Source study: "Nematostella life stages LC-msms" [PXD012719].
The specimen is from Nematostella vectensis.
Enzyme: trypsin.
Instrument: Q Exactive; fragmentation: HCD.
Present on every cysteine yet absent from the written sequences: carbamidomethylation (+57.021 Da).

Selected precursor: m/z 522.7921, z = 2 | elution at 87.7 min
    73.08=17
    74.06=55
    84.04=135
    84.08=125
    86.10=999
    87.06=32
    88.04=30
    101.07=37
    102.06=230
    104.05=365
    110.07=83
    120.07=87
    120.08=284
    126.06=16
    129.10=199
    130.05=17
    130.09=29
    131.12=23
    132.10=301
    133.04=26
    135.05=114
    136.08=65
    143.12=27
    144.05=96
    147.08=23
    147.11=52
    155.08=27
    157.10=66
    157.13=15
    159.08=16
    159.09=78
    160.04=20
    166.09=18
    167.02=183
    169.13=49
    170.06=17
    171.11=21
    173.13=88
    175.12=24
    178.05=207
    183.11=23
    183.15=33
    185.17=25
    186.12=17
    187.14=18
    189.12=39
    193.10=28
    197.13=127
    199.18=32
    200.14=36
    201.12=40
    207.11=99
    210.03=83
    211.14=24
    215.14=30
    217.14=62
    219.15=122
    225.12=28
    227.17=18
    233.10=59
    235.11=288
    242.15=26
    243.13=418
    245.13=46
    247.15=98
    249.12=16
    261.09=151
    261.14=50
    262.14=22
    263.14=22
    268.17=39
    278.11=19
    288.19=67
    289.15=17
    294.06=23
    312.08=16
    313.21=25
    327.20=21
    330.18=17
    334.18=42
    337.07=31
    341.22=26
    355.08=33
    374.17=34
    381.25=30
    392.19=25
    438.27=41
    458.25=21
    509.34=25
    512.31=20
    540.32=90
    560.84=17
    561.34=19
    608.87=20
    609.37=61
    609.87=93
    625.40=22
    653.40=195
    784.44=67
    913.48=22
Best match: SGKGPILMEL (confident, 98%)
Mass error: +1.1 ppm
Bonds covered: 5 of 9
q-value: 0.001
Observed mass: 1043.570 Da
Identified fragments: 86.10: immonium L/I; 243.13: y2-18; 104.05: immonium M; 132.10: y1; 102.06: immonium E; 653.40: b7; 84.04: immonium E-18; 84.08: immonium K-17; 540.32: b6; 784.44: b8; 261.14: y2; 268.17: internal-GPI; 374.17: y3-18; 381.25: internal-GPIL; 392.19: y3; 913.48: b9; 327.20: b7^2; 330.18: b4